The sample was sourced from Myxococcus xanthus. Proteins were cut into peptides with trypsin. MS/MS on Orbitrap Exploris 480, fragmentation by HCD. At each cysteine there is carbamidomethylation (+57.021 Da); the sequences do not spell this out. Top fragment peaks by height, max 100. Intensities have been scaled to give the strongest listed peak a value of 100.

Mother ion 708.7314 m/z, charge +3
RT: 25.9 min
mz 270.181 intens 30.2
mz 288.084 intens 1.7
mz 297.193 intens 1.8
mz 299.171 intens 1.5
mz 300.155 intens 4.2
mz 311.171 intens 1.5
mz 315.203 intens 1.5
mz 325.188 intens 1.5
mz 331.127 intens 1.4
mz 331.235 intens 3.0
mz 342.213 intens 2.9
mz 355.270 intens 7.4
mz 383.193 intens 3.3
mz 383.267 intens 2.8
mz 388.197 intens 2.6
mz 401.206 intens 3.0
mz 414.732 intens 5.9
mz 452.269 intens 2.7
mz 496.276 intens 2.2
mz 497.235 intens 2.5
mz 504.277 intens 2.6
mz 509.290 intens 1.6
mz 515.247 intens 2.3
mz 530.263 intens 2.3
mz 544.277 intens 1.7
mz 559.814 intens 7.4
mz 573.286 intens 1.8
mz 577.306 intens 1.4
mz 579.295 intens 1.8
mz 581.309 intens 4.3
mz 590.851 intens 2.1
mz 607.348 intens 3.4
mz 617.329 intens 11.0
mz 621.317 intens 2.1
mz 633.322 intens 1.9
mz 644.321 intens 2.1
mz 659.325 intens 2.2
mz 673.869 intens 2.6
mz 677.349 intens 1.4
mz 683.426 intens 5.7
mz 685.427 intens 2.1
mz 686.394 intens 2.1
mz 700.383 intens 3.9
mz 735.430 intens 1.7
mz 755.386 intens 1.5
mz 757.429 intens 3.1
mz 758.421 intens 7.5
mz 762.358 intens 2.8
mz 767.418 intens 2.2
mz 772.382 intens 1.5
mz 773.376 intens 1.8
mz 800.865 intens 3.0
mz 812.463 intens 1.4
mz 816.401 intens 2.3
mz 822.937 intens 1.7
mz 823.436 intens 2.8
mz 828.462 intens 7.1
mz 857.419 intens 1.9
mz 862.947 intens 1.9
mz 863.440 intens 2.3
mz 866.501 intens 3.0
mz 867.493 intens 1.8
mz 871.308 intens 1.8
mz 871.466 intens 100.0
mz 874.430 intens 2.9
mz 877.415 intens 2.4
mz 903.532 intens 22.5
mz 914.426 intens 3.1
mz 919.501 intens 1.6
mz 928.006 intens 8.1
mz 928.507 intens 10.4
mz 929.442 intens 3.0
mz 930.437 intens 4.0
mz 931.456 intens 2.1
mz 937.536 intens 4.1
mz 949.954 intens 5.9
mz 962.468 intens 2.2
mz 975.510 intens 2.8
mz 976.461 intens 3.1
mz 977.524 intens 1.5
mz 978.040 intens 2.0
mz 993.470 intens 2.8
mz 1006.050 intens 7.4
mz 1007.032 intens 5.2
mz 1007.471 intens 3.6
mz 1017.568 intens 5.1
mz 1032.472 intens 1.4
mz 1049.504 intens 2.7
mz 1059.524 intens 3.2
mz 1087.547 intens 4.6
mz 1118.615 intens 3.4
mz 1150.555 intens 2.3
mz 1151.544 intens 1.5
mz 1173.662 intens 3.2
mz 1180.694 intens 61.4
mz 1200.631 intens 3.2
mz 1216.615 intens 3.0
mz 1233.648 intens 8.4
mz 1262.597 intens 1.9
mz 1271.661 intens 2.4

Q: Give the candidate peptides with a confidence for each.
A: LGVIPETRPSVYEPVQIAR
Chance of being right: 99%

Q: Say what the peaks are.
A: 683.426 y6, 342.213 y6++, 812.463 y7, 975.510 y8, 581.309 y10++, 758.421 y13++, 822.937 y14++, 871.466 y15++, 928.006 y16++, 977.524 y17++, 1006.050 y18++, 270.181 b3, 383.267 b4, 866.501 b8, 862.947 y15-NH3++, 919.501 y16-NH3++, 355.270 a4, 325.188 internal PVQ, 823.436 y14++ isotope, 928.507 y16++ isotope

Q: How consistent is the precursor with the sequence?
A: Calc. m/z 708.7319, error -0.7 ppm.

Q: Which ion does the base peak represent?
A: m/z: 871.466 | Ion: y15++ | Description: the last 15 residues (PETRPSVYEPVQIAR), charge 2+

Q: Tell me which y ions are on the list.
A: y6, y7, y8, y10, y13, y14, y15, y16, y17 and y18.